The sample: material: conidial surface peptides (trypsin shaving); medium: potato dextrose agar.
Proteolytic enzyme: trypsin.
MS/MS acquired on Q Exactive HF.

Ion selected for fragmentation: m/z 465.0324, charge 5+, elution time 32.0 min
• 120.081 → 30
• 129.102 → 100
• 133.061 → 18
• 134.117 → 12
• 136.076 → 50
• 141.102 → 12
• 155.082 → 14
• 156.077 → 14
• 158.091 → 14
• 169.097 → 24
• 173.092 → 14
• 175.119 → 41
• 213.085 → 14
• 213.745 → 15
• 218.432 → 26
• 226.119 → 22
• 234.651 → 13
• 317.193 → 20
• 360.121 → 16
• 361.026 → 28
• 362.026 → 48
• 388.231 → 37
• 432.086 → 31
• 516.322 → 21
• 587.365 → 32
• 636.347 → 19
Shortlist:
1. APQLTSQM[Oxidation]THEEHEVAKAAAR (good)
Modified residues: oxidation on M8; Chemical formula: C96H157N31O34S; Calculated mass: 2320.1230 Da; Intensity explained: 29%; Bond coverage: 6 of 20; Observed mass: 2320.126 Da
What each peak is: y1+ (175.12); y3+ (317.19); y4+ (388.23); y5+ (516.32); y6+ (587.37); b2+ (169.10); y1-NH3+ (158.09); a2+ (141.10)